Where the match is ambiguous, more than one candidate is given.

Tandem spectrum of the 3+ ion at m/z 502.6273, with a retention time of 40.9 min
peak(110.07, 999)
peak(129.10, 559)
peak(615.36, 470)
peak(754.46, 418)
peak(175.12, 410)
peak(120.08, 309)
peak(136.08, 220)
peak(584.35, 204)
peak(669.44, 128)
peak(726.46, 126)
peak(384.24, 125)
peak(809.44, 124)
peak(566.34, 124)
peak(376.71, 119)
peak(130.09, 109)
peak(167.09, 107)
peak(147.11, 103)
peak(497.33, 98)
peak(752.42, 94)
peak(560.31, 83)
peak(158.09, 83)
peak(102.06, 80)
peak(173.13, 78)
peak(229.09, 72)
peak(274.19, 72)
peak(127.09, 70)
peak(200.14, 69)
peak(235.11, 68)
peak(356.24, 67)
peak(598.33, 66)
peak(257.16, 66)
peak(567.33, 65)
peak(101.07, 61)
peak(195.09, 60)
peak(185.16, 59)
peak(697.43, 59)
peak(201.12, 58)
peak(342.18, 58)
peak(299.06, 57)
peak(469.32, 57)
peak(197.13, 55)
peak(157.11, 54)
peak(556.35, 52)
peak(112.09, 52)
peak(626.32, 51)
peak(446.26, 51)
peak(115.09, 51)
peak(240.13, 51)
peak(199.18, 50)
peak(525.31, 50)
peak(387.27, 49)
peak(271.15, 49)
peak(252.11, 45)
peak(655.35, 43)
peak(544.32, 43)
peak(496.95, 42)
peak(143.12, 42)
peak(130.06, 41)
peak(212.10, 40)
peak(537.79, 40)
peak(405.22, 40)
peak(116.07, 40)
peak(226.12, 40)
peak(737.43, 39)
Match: RNLLSLGHNNIVR
Confidence: 99%
Other contenders: n/a
Elemental formula: C64H112N24O18
Precursor mass error: +0.9 ppm
Share of listed intensity explained: 67%
Backbone bonds with an ion: 10 of 12
Peaks accounted for:
y_1 175.12
y_2 274.19
y_3 387.27
y_5 615.36
y_6 752.42
y_6++ 376.71
y_7 809.44
y_7++ 405.22
b_2 271.15
b_3 384.24
b_4 497.33
b_5 584.35
b_6 697.43
b_7 754.46
b_8++ 446.26
b_10++ 560.31
y_1-H2O 157.11
y_1-NH3 158.09
y_2-NH3 257.16
y_5-NH3 598.33
b_5-H2O 566.34
b_5-NH3 567.33
b_7-NH3 737.43
a_3 356.24
a_4 469.32
a_5 556.35
a_6 669.44
a_7 726.46
precursor-NH3+++ 496.95
int(GH-CO) 167.09
int(LS-CO) 173.13
int(GH) 195.09
int(LS) 201.12
int(NN) 229.09
int(HN) 252.11
int(NNI) 342.18
imm H 110.07
imm R-NH3 112.09

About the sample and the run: The sample is from Homo sapiens. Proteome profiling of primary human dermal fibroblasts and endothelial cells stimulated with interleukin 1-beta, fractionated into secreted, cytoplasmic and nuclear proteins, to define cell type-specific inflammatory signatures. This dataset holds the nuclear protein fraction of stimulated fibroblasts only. Enzymatic digestion was performed using trypsin. For these spectra the fragmentation method was HCD.